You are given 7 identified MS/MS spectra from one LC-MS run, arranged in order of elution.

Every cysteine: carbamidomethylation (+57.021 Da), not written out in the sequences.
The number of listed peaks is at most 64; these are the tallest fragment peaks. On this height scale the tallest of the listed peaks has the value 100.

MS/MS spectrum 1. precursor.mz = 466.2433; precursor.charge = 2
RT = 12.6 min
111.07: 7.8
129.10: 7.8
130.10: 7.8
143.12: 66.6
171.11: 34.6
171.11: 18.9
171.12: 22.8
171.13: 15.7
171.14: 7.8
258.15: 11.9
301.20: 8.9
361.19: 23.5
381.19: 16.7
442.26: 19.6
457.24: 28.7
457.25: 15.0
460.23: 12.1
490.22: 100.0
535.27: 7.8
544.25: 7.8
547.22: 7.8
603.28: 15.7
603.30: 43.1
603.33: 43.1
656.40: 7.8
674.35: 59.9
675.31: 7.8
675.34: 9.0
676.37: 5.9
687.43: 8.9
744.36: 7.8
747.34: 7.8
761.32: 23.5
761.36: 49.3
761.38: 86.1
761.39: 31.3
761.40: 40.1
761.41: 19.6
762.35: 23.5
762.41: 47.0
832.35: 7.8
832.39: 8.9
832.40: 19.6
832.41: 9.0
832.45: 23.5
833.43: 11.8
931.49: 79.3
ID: VASAIEEGR (99%)
Modified residues: none | Precursor error: -5.4 ppm | Bonds covered: 6 of 8 | Precursor neutral mass: 930.472 Da
Peak assignments:
111.07: 7.8 none
129.10: 7.8 none
130.10: 7.8 none
143.12: 66.6 a2
171.11: 34.6 none
171.11: 18.9 b2
171.12: 22.8 none
171.13: 15.7 none
171.14: 7.8 none
258.15: 11.9 b3
301.20: 8.9 none
361.19: 23.5 y3
381.19: 16.7 y7²⁺
442.26: 19.6 b5
457.24: 28.7 prec-H2O²⁺
457.25: 15.0 none
460.23: 12.1 none
490.22: 100.0 y4
535.27: 7.8 none
544.25: 7.8 none
547.22: 7.8 none
603.28: 15.7 none
603.30: 43.1 y5
603.33: 43.1 none
656.40: 7.8 none
674.35: 59.9 y6
675.31: 7.8 none
675.34: 9.0 none
676.37: 5.9 none
687.43: 8.9 none
744.36: 7.8 y7-NH3
747.34: 7.8 none
761.32: 23.5 none
761.36: 49.3 none
761.38: 86.1 y7
761.39: 31.3 none
761.40: 40.1 none
761.41: 19.6 none
762.35: 23.5 none
762.41: 47.0 none
832.35: 7.8 none
832.39: 8.9 none
832.40: 19.6 none
832.41: 9.0 y8
832.45: 23.5 none
833.43: 11.8 none
931.49: 79.3 prec

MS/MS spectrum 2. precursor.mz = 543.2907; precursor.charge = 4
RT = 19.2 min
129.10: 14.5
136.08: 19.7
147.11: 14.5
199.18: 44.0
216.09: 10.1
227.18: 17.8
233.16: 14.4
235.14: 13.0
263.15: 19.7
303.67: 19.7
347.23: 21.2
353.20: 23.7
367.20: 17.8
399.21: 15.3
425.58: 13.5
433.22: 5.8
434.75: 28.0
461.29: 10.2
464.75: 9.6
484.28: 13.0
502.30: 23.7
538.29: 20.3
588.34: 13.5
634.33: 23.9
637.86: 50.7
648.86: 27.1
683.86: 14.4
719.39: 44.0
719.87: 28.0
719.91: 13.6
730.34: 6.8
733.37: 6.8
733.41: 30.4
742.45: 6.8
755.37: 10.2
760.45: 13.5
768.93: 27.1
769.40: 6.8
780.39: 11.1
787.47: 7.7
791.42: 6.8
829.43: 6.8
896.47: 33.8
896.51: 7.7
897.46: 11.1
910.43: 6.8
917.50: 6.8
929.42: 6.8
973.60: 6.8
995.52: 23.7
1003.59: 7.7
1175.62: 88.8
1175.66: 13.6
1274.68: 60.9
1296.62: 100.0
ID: DKHGPVVYVGDDKAQTITVK (90%)
Modified residues: none | Precursor error: -4.3 ppm | Bonds covered: 8 of 19 | Precursor neutral mass: 2169.134 Da
Peak assignments:
129.10: 14.5 y1-H2O
136.08: 19.7 Imm-Y
147.11: 14.5 y1
199.18: 44.0 none
216.09: 10.1 none
227.18: 17.8 none
233.16: 14.4 none
235.14: 13.0 none
263.15: 19.7 none
303.67: 19.7 none
347.23: 21.2 y3
353.20: 23.7 a3
367.20: 17.8 b7²⁺
399.21: 15.3 none
425.58: 13.5 y12³⁺
433.22: 5.8 none
434.75: 28.0 none
461.29: 10.2 none
464.75: 9.6 none
484.28: 13.0 none
502.30: 23.7 y9²⁺
538.29: 20.3 none
588.34: 13.5 y11²⁺
634.33: 23.9 b6
637.86: 50.7 y12²⁺
648.86: 27.1 none
683.86: 14.4 none
719.39: 44.0 y13²⁺
719.87: 28.0 none
719.91: 13.6 none
730.34: 6.8 none
733.37: 6.8 none
733.41: 30.4 b7
742.45: 6.8 y7-H2O
755.37: 10.2 none
760.45: 13.5 y7
768.93: 27.1 y14²⁺
769.40: 6.8 none
780.39: 11.1 none
787.47: 7.7 none
791.42: 6.8 none
829.43: 6.8 none
896.47: 33.8 b8
896.51: 7.7 none
897.46: 11.1 none
910.43: 6.8 none
917.50: 6.8 none
929.42: 6.8 none
973.60: 6.8 none
995.52: 23.7 b9
1003.59: 7.7 y9
1175.62: 88.8 y11
1175.66: 13.6 none
1274.68: 60.9 y12
1296.62: 100.0 none

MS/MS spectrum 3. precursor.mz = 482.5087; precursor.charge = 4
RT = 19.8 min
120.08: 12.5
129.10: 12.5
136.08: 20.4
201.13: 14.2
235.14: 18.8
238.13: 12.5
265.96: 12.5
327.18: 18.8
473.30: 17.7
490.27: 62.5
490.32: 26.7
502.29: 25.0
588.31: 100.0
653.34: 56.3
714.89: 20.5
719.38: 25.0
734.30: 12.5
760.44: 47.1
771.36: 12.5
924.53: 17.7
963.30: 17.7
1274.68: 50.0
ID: HGPVVYVGDDKAQTITVK (90%)
Modified residues: none | Precursor error: -8.0 ppm | Bonds covered: 5 of 17 | Precursor neutral mass: 1926.006 Da
Peak assignments:
120.08: 12.5 none
129.10: 12.5 y1-H2O
136.08: 20.4 none
201.13: 14.2 none
235.14: 18.8 none
238.13: 12.5 none
265.96: 12.5 none
327.18: 18.8 b6²⁺
473.30: 17.7 none
490.27: 62.5 b5
490.32: 26.7 none
502.29: 25.0 y9²⁺
588.31: 100.0 y11²⁺
653.34: 56.3 b6
714.89: 20.5 none
719.38: 25.0 y13²⁺
734.30: 12.5 none
760.44: 47.1 y7
771.36: 12.5 none
924.53: 17.7 none
963.30: 17.7 none
1274.68: 50.0 y12

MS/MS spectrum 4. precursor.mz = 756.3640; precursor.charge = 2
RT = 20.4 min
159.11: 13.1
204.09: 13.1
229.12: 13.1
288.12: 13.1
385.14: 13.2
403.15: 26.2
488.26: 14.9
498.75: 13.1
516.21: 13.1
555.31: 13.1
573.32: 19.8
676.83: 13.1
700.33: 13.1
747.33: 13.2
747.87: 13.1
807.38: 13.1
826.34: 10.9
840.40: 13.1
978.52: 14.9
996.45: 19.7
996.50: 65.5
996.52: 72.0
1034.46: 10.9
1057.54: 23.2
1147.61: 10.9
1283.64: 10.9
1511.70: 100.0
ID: ASEDLTYSELLDR (90%)
Modified residues: none | Precursor error: -1.1 ppm | Bonds covered: 3 of 12 | Protein match: Oxysterol-binding protein (T265_03869, A0A075A211) | Precursor neutral mass: 1510.713 Da
Peak assignments:
159.11: 13.1 none
204.09: 13.1 none
229.12: 13.1 none
288.12: 13.1 b3
385.14: 13.2 b4-H2O
403.15: 26.2 b4
488.26: 14.9 none
498.75: 13.1 y8²⁺
516.21: 13.1 none
555.31: 13.1 y9²⁺
573.32: 19.8 none
676.83: 13.1 none
700.33: 13.1 none
747.33: 13.2 none
747.87: 13.1 prec-NH3²⁺
807.38: 13.1 none
826.34: 10.9 none
840.40: 13.1 none
978.52: 14.9 none
996.45: 19.7 none
996.50: 65.5 y8
996.52: 72.0 none
1034.46: 10.9 none
1057.54: 23.2 none
1147.61: 10.9 none
1283.64: 10.9 none
1511.70: 100.0 none

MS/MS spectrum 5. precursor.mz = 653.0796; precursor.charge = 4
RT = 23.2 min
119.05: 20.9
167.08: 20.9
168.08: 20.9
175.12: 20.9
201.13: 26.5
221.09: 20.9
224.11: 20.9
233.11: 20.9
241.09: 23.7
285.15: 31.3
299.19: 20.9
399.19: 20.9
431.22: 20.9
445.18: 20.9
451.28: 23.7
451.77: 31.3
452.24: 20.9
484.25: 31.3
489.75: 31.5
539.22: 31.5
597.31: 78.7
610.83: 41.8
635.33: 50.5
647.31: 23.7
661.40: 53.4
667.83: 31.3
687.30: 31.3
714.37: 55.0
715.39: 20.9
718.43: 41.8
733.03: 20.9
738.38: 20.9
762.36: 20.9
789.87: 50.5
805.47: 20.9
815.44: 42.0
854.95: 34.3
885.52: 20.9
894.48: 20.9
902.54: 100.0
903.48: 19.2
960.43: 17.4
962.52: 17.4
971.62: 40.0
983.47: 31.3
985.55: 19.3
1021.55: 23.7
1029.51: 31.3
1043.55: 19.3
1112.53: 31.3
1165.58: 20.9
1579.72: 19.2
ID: FHAQIPQKAPTDDEEPSGPLIYR (99%)
Modified residues: none | Precursor error: -1.1 ppm | Bonds covered: 12 of 22 | Precursor neutral mass: 2608.289 Da
Peak assignments:
119.05: 20.9 none
167.08: 20.9 none
168.08: 20.9 none
175.12: 20.9 y1
201.13: 26.5 none
221.09: 20.9 none
224.11: 20.9 none
233.11: 20.9 none
241.09: 23.7 none
285.15: 31.3 none
299.19: 20.9 none
399.19: 20.9 none
431.22: 20.9 none
445.18: 20.9 none
451.28: 23.7 y3
451.77: 31.3 y8²⁺
452.24: 20.9 none
484.25: 31.3 b4
489.75: 31.5 none
539.22: 31.5 none
597.31: 78.7 b5
610.83: 41.8 none
635.33: 50.5 none
647.31: 23.7 none
661.40: 53.4 y5
667.83: 31.3 b12²⁺
687.30: 31.3 y12-NH3²⁺
714.37: 55.0 none
715.39: 20.9 none
718.43: 41.8 y6
733.03: 20.9 none
738.38: 20.9 none
762.36: 20.9 none
789.87: 50.5 b14²⁺
805.47: 20.9 y7
815.44: 42.0 none
854.95: 34.3 none
885.52: 20.9 y8-NH3
894.48: 20.9 y16²⁺
902.54: 100.0 y8
903.48: 19.2 none
960.43: 17.4 none
962.52: 17.4 none
971.62: 40.0 none
983.47: 31.3 none
985.55: 19.3 none
1021.55: 23.7 b9
1029.51: 31.3 none
1043.55: 19.3 none
1112.53: 31.3 none
1165.58: 20.9 none
1579.72: 19.2 none

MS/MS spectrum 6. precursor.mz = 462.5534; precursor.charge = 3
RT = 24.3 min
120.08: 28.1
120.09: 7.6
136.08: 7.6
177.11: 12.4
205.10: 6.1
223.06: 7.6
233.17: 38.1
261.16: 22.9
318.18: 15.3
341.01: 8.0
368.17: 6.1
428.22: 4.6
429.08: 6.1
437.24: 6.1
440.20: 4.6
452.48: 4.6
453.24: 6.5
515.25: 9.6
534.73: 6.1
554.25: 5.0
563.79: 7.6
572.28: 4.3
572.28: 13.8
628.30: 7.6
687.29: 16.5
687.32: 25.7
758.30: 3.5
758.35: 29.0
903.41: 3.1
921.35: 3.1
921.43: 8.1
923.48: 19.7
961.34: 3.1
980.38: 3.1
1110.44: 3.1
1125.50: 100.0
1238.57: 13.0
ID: FLGFYADGSSGHK (99%)
Modified residues: none | Precursor error: -2.0 ppm | Bonds covered: 9 of 12 | Protein match: Innexin (inx, A0A075A425) | Precursor neutral mass: 1384.638 Da
Peak assignments:
120.08: 28.1 Imm-F
120.09: 7.6 none
136.08: 7.6 Imm-Y
177.11: 12.4 internal-GF-CO
205.10: 6.1 internal-GF
223.06: 7.6 none
233.17: 38.1 a2
261.16: 22.9 b2
318.18: 15.3 b3
341.01: 8.0 none
368.17: 6.1 internal-GFY
428.22: 4.6 y4
429.08: 6.1 none
437.24: 6.1 none
440.20: 4.6 none
452.48: 4.6 none
453.24: 6.5 none
515.25: 9.6 y5
534.73: 6.1 y10²⁺
554.25: 5.0 y6-H2O
563.79: 7.6 none
572.28: 4.3 y6
572.28: 13.8 none
628.30: 7.6 b5
687.29: 16.5 none
687.32: 25.7 y7
758.30: 3.5 none
758.35: 29.0 y8
903.41: 3.1 y9-H2O
921.35: 3.1 none
921.43: 8.1 y9
923.48: 19.7 none
961.34: 3.1 none
980.38: 3.1 none
1110.44: 3.1 none
1125.50: 100.0 y11
1238.57: 13.0 y12

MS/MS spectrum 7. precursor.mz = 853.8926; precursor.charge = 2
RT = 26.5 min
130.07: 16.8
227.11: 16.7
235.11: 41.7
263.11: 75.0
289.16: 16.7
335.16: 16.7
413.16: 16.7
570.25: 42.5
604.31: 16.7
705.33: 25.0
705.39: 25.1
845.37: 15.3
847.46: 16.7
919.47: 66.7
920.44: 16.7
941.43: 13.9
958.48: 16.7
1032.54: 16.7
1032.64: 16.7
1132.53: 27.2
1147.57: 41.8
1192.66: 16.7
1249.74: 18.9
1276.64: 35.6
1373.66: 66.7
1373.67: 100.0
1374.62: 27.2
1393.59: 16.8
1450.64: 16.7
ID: DFAPEDIDVTTVDNR (99%)
Modified residues: none | Precursor error: -5.2 ppm | Bonds covered: 9 of 14 | Precursor neutral mass: 1705.771 Da
Peak assignments:
130.07: 16.8 none
227.11: 16.7 none
235.11: 41.7 a2
263.11: 75.0 b2
289.16: 16.7 y2
335.16: 16.7 none
413.16: 16.7 none
570.25: 42.5 internal-PEDID
604.31: 16.7 y5
705.33: 25.0 y6
705.39: 25.1 none
845.37: 15.3 prec-NH3²⁺
847.46: 16.7 none
919.47: 66.7 y8
920.44: 16.7 none
941.43: 13.9 none
958.48: 16.7 none
1032.54: 16.7 y9
1032.64: 16.7 none
1132.53: 27.2 none
1147.57: 41.8 y10
1192.66: 16.7 none
1249.74: 18.9 none
1276.64: 35.6 y11
1373.66: 66.7 y12
1373.67: 100.0 none
1374.62: 27.2 none
1393.59: 16.8 none
1450.64: 16.7 none

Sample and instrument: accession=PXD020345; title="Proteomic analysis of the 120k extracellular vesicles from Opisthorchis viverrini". The sample was taken from Opisthorchis viverrini. The study characterises the proteome of purified 120k extracellular vesicles secreted by adult Opisthorchis viverrini liver flukes. The vesicles were split by sequential extraction into surface peptides released by trypsin shaving, intravesicular cargo proteins and membrane proteins. Cargo and membrane proteins were each run on a gel and cut into five slices. Vesicles from adult fluke culture medium purified by ultracentrifugation and an iodixanol gradient; trypsin shaving, sonication cargo release, Triton/SDS membrane solubilisation; in-gel digestion (5 slices); Eksigent nanoLC C18, TripleTOF 6600, positive mode, information-dependent acquisition. Sample conditions: material: 120k extracellular vesicles from adult worm excretory/secretory products; medium: RPMI 1640 with 1% glucose; extract: intravesicular cargo proteins (sonication release); fraction: gel slice 2. Peptides were produced with trypsin as the protease. Measurements were performed with TripleTOF 6600 as the instrument.